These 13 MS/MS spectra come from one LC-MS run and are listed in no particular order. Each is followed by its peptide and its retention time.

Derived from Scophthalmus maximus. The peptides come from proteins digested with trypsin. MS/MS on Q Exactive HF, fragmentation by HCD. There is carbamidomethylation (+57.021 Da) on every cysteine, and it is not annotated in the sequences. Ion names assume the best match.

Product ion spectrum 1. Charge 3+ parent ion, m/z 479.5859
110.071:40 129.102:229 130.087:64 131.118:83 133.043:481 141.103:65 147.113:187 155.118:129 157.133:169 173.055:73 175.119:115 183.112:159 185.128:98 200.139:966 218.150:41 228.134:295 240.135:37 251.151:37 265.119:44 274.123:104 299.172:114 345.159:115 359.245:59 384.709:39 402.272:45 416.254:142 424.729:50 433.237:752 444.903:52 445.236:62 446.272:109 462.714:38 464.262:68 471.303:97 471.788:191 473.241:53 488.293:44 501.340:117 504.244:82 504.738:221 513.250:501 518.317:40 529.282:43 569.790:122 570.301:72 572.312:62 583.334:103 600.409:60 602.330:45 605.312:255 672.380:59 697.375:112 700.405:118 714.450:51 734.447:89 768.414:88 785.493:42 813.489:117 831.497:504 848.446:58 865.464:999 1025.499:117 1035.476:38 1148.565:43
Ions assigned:
110.071	imm H
133.043	imm C(cam)
157.133	internal LA-CO
175.119	y1
185.128	internal LA
200.139	a2
228.134	b2
274.123	internal LC
299.172	b3
345.159	internal ALC
359.245	y3
384.709	y7²⁺
433.237	y8²⁺
446.272	y4
504.244	y9-H2O²⁺
504.738	y9-NH3²⁺
513.250	y9²⁺
569.790	y10²⁺
583.334	y5
605.312	y11²⁺
697.375	y6
768.414	y7
848.446	y8-NH3
865.464	y8
1025.499	y9
Likeliest peptide: NLALCPANHSALR
Reliability: 0.99
Looks chimeric with: DGANVVIAAK/2 at m/z 479.27, with y1 147.113, b2 173.055, y2 218.150, y4 402.272, y5 501.340, y6 600.409, y7 714.450, y8 785.493
Eluted at 19.0 min

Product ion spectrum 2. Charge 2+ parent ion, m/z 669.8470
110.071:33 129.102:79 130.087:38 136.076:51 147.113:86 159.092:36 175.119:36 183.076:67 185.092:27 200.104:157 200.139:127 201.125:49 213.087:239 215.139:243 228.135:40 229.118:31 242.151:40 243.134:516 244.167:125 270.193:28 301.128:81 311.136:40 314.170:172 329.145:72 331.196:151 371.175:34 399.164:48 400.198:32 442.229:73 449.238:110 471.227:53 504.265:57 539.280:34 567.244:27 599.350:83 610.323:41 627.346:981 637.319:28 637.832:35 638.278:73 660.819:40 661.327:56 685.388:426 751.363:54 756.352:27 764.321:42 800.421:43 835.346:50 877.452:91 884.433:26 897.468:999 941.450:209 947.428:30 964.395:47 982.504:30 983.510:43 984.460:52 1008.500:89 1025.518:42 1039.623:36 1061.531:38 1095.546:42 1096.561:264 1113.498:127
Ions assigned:
129.102	y1-H2O
130.087	y1-NH3
147.113	y1
185.092	internal PD-CO
200.104	internal AQ
213.087	internal PD
215.139	a2
243.134	b2
311.136	internal EAQ-H2O
314.170	b3
329.145	internal EAQ
442.229	b4
449.238	y8²⁺
504.265	y9-H2O²⁺
539.280	b5
567.244	internal PDPEQ
638.278	internal PDPEQA
661.327	precursor-NH3²⁺
685.388	y6
751.363	b7
800.421	y7
897.468	y8
1008.500	y9-NH3
1025.518	y9
1096.561	y10
Likeliest peptide: IEAQPDPEQALK
Reliability: 0.99
Eluted at 21.8 min

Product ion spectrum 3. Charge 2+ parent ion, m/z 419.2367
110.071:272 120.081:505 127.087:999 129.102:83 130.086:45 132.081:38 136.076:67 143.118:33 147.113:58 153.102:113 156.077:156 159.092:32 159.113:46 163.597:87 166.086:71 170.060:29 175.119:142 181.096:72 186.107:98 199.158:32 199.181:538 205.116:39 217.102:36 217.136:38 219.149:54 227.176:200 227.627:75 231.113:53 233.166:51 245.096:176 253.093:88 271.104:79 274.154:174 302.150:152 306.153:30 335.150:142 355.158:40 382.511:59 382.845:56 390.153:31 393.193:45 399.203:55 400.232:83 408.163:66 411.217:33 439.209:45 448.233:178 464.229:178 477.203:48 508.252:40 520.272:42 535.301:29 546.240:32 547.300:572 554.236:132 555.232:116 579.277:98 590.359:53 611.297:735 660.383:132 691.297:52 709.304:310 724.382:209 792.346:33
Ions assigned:
120.081	imm F
175.119	y1
199.181	a2
227.176	b2
274.154	y5-CH4SO²⁺
306.153	y5²⁺
393.193	y3
400.232	y4-CH4SO
464.229	y4
547.300	y5-CH4SO
611.297	y5
660.383	y6-CH4SO
724.382	y6
Likeliest peptide: ILFAM[+15.9949]AR
Reliability: 0.85
Runners-up: IIFAM[+15.9949]AR (0.10)
The sequence fits with Ile and with Leu.
Eluted at 24.4 min

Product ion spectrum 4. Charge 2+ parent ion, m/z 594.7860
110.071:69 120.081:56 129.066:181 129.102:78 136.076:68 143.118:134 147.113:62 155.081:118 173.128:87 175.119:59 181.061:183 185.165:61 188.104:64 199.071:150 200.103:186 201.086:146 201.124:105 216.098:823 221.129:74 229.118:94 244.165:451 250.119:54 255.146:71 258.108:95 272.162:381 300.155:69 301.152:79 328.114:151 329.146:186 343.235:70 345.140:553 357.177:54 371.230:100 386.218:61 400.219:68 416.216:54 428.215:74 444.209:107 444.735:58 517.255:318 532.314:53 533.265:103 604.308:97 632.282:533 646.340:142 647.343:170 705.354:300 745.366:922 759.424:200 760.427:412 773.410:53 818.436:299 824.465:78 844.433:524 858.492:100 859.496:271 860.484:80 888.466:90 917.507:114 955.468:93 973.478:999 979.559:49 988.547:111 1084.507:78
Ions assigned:
175.119	y1
188.104	a2
199.071	b2-NH3
201.124	internal EV-CO
216.098	b2
229.118	internal EV
255.146	y2-NH3
258.108	internal QE
328.114	b3-NH3
345.140	b3
357.177	internal QEV
386.218	y3
416.216	a4
444.209	b4
517.255	y4
632.282	y5
745.366	y6
844.433	y7
955.468	y8-H2O
973.478	y8
1084.507	y9-NH3
Likeliest peptide: SQEVLDMNPR
Reliability: 0.99
Looks chimeric with: TGLVITAGGGGASK/2 at m/z 594.83, with y1 147.113, b3 272.162, b4 371.230, y7 533.265, y8 604.308, y9 705.354, y10 818.436, y11 917.507
Eluted at 19.8 min

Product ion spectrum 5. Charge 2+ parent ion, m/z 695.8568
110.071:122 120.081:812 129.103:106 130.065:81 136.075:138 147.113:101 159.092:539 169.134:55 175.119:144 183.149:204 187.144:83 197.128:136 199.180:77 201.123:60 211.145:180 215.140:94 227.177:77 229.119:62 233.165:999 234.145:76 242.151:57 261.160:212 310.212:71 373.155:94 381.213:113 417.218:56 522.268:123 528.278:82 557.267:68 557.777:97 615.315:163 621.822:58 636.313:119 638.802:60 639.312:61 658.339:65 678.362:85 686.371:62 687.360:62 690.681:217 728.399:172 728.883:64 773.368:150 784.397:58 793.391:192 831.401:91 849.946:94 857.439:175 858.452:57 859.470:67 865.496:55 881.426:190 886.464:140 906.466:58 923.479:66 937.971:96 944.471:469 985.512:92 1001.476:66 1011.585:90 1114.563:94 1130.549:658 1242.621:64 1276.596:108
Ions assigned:
120.081	imm F
129.103	y1-H2O
147.113	y1
159.092	imm W
201.123	internal IS
233.165	a2
234.145	y2
261.160	b2
381.213	y3
528.278	y4
557.267	y9-NH3²⁺
615.315	y5
728.399	y6
857.439	y7
944.471	y8
1130.549	y9
Likeliest peptide: FIWSEISFFSK
Reliability: 0.99
Looks chimeric with: QNFLETIQEVLHNPSYR/3 at m/z 696.69, with y1 175.119, y4 522.268, y5 636.313, y6 773.368, y9 1114.563, y10 1242.621
Eluted at 77.6 min

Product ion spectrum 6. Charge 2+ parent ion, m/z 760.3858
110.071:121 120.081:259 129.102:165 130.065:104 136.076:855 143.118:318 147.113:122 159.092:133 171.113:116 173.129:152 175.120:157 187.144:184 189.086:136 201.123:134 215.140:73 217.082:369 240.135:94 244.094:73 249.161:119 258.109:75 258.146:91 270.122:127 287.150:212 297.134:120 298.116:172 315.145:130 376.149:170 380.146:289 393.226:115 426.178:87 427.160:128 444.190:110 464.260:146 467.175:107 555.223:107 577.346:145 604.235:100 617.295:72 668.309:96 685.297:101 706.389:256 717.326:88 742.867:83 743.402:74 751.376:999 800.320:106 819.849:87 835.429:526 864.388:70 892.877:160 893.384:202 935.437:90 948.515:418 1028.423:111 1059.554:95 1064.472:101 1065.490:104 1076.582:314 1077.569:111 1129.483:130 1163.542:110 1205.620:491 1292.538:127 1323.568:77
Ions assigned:
120.081	imm F
159.092	imm W
175.120	y1
258.109	internal EQ
287.150	a2
297.134	b2-H2O
298.116	b2-NH3
315.145	b2
393.226	y3
426.178	b3-H2O
427.160	b3-NH3
444.190	b3
464.260	y4
555.223	b4-NH3
577.346	y5
668.309	b5-NH3
706.389	y6
751.376	precursor-H2O²⁺
835.429	y7
948.515	y8
1059.554	y9-NH3
1076.582	y9
1205.620	y10
Likeliest peptide: QWEQLEELAAFR
Reliability: 0.90
Looks chimeric with: SEYIFDGAACVEAFLHCCK/3 at m/z 759.67, with y1 147.113, b2 217.082, b3 380.146, y3 467.175, y4 604.235, y6 864.388, y8 1064.472, y9 1163.542, y10 1323.568
Eluted at 64.9 min

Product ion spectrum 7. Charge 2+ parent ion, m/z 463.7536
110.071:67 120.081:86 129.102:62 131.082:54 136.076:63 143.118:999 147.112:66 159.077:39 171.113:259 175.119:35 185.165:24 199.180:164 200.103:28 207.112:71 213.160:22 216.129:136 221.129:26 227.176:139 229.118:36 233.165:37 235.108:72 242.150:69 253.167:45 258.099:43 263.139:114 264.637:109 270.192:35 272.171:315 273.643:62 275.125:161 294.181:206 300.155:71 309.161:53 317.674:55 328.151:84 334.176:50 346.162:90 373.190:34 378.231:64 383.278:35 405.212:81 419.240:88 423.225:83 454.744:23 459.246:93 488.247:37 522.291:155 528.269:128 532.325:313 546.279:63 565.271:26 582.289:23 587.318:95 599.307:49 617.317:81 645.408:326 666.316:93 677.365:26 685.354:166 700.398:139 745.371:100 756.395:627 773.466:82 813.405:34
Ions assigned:
120.081	imm F
129.102	y1-H2O
136.076	imm Y
143.118	a2
147.112	y1
171.113	b2
207.112	internal AY-CO
229.118	internal VE
235.108	internal AY
242.150	b3
263.139	internal YV
294.181	y2
334.176	y5-H2O²⁺
405.212	b4
423.225	y3
454.744	precursor-H2O²⁺
522.291	y4
685.354	y5
756.395	y6
Likeliest peptide: GIAYVEFK
Reliability: 0.99
Eluted at 32.7 min

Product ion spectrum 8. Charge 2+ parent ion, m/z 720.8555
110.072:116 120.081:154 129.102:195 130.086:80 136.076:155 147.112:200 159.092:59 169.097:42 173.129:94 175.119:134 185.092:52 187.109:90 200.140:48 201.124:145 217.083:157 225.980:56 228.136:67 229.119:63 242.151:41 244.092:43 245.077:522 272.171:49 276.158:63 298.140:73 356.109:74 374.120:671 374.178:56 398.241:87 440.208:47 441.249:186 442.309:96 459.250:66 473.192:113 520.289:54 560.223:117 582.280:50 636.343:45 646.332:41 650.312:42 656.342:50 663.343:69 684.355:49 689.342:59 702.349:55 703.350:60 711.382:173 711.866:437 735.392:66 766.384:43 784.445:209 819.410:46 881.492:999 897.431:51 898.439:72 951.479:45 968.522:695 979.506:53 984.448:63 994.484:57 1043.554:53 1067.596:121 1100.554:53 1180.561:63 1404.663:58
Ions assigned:
129.102	y1-H2O
130.086	y1-NH3
147.112	y1
169.097	internal VS-H2O
185.092	internal SP
187.109	internal VS
201.124	internal EV-CO
217.083	a2
229.119	internal EV
245.077	b2
356.109	b3-H2O
374.120	b3
441.249	y8²⁺
442.309	y4
473.192	b4
560.223	b5
663.343	y12²⁺
784.445	y7
881.492	y8
968.522	y9
1067.596	y10
Likeliest peptide: DEEVSPPMNPVVK
Reliability: 0.99
Eluted at 32.3 min

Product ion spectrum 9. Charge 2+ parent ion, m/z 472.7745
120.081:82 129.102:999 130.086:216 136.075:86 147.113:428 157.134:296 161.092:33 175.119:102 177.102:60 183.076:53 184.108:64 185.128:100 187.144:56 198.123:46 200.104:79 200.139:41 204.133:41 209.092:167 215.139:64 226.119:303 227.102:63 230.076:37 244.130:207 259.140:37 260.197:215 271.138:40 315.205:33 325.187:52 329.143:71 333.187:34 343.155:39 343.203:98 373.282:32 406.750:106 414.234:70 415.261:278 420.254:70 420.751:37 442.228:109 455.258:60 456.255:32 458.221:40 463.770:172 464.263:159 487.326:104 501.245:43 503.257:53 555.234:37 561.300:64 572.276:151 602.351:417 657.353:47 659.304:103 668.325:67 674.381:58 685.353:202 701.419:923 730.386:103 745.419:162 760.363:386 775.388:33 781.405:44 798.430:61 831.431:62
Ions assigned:
129.102	y1-H2O
130.086	y1-NH3
147.113	y1
226.119	b2-H2O
227.102	b2-NH3
230.076	internal DN
244.130	b2
260.197	y2
315.205	a3
325.187	b3-H2O
329.143	internal VDN
343.203	b3
373.282	y3
406.750	y7-NH3²⁺
415.261	y7²⁺
442.228	internal VDNI
458.221	b4
463.770	precursor-H2O²⁺
464.263	precursor-NH3²⁺
487.326	y4
555.234	b5-NH3
572.276	b5
602.351	y5
668.325	b6-NH3
685.353	b6
701.419	y6
781.405	b7-NH3
798.430	b7
Likeliest peptide: DKVDNILK
Reliability: 0.99
Eluted at 12.6 min

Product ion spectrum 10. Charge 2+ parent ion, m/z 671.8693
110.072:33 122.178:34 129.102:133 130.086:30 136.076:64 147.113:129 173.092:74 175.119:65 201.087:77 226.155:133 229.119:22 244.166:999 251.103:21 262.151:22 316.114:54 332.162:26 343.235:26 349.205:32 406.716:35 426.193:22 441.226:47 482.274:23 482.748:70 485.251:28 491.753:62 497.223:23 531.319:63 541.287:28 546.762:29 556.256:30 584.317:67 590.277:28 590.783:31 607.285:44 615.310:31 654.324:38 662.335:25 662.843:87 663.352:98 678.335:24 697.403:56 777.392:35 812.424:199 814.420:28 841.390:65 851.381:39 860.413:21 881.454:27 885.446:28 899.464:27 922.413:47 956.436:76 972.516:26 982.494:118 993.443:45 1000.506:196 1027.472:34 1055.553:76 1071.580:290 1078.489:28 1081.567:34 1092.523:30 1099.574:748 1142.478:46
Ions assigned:
129.102	y1-H2O
130.086	y1-NH3
147.113	y1
173.092	internal AE-CO
201.087	internal AE
226.155	y2-H2O
229.119	internal EV
244.166	y2
343.235	y3
349.205	b7²⁺
406.716	b8²⁺
441.226	b9-H2O²⁺
485.251	b5
491.753	b10-H2O²⁺
531.319	y5
541.287	b11-H2O²⁺
584.317	b6
663.352	precursor-NH3²⁺
697.403	b7
812.424	b8
881.454	b9-H2O
899.464	b9
972.516	a10
982.494	b10-H2O
1000.506	b10
1071.580	a11
1081.567	b11-H2O
1099.574	b11
Likeliest peptide: RAGAEVIDSTVPK
Reliability: 0.99
Eluted at 13.2 min

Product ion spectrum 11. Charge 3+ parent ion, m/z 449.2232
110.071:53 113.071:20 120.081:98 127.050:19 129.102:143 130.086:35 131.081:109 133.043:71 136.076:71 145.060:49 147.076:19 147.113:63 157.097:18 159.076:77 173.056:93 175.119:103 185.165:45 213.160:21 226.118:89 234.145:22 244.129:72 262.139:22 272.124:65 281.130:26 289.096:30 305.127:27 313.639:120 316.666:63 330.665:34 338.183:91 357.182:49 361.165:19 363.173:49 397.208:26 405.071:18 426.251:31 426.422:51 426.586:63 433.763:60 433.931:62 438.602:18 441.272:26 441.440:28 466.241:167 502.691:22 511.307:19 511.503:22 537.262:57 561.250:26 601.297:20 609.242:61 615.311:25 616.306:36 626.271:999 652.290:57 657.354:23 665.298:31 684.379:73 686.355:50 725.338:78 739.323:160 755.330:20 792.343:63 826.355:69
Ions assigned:
110.071	imm H
120.081	imm F
129.102	y1-H2O
130.086	y1-NH3
131.081	a2
136.076	imm Y
147.113	y1
159.076	b2
234.145	y2
272.124	b5-H2O²⁺
281.130	b5²⁺
330.665	b6²⁺
357.182	b7-H2O²⁺
397.208	y3
561.250	b5
615.311	y5
686.355	y6
Likeliest peptide: SAHHQVAAFYSK
Reliability: 0.90
Eluted at 6.1 min

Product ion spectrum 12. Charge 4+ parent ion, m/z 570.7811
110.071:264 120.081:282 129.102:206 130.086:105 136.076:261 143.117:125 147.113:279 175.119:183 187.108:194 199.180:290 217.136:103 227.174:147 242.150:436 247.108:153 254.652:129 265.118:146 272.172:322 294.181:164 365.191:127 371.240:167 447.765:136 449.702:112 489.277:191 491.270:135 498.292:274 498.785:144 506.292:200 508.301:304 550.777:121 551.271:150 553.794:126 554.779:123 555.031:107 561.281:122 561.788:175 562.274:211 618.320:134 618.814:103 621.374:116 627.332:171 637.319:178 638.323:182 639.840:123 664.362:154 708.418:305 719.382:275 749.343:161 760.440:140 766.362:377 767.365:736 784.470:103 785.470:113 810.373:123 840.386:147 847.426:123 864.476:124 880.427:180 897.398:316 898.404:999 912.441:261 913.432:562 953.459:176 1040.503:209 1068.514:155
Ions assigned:
110.071	imm H
175.119	y1
254.652	y4²⁺
272.172	y2
365.191	b3
371.240	y3
447.765	y8²⁺
489.277	y9-H2O²⁺
491.270	y4-NH3
498.292	y9²⁺
508.301	y4
551.271	b4
553.794	y10-H2O²⁺
554.779	precursor-CH4SO⁴⁺
555.031	precursor-CH4SO⁴⁺ 13C
618.320	y11-H2O²⁺
618.814	y11-NH3²⁺
621.374	y5
627.332	y11²⁺
664.362	b5
708.418	y6
880.427	b7
Likeliest peptide: LNHWLSEM[+15.9949]EETSVSIHVPR
Reliability: 0.99
Looks chimeric with: AGLMEDEVFK/2 at m/z 569.78, with y1 147.113, b3 242.150, y2 294.181, y5 637.319, y6 766.362, y7 897.398
Eluted at 36.5 min

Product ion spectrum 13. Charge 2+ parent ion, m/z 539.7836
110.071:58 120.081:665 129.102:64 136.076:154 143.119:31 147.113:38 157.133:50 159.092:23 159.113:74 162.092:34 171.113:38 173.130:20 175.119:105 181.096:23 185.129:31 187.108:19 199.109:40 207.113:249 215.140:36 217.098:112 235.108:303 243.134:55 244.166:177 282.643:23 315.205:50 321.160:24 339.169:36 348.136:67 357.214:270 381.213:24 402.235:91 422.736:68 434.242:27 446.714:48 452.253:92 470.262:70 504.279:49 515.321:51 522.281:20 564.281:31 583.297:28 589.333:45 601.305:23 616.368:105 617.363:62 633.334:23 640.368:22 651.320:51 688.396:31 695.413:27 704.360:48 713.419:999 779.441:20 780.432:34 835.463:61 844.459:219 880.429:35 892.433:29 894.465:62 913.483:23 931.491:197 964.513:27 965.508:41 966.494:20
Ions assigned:
120.081	imm F
129.102	y1-H2O
147.113	y1
171.113	internal PT-CO
181.096	internal PT-H2O
199.109	internal PT
207.113	a2
215.140	internal TI
217.098	b2-H2O
235.108	b2
244.166	y2
315.205	y3
348.136	b3-H2O
357.214	y7²⁺
402.235	y4
422.736	y8²⁺
470.262	internal PTISA
515.321	y5
616.368	y6
695.413	y7-H2O
713.419	y7
844.459	y8
913.483	y9-H2O
931.491	y9
Likeliest peptide: FSMPTISAPK
Reliability: 0.99
Looks chimeric with: LANYLETVR/2 at m/z 539.80, with y1 175.119, b2 185.129, y4 504.279, y5 617.363, b6 704.360, y7 894.465, y8 965.508
Eluted at 41.6 min